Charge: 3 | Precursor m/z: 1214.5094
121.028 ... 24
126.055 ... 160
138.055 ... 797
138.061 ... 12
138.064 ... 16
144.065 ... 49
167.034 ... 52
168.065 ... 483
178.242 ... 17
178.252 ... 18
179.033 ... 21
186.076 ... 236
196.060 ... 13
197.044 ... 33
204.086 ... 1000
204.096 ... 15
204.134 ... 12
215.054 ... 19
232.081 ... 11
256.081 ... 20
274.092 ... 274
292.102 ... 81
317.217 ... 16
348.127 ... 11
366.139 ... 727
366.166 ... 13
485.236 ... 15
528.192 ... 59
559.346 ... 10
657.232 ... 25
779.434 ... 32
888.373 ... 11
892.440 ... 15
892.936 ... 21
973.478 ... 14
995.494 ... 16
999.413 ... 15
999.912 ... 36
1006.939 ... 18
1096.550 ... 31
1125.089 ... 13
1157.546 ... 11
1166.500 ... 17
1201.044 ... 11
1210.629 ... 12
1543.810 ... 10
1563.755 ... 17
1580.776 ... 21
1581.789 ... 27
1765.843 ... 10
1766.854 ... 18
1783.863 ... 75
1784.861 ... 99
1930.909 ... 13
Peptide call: EAGNITTDGYEILGK plus an N-glycan near 2061 Da; its composition is open
Est. probability: 90%
Measured neutral mass: 3640.506 Da
Ion assignments: 138.055 HexNAc fragment oxonium | 144.065 HexNAc fragment oxonium | 168.065 HexNAc-2H2O oxonium | 186.076 HexNAc-H2O oxonium | 204.086 HexNAc oxonium | 204.134 y(2) | 317.217 y(3) | 366.139 HexHexNAc oxonium | 485.236 b(5) | 528.192 Hex2HexNAc oxonium | 559.346 y(5) | 779.434 y(7) | 892.440 Y1 2+ | 892.936 Y1 2+ iso1 | 995.494 y(9) | 1096.550 y(10) | 1580.776 Y0 | 1581.789 Y0 iso1 | 1783.863 Y1 | 1784.861 Y1 iso1

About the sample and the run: Derived from Homo sapiens. The sample: material: intervertebral disc; extract: 4M guanidine hydrochloride extract, tryptic peptides; fraction: high pH reversed-phase fraction 2. Digestion protease: trypsin. The instrument was Orbitrap Fusion Lumos, and the fragmentation method was HCD.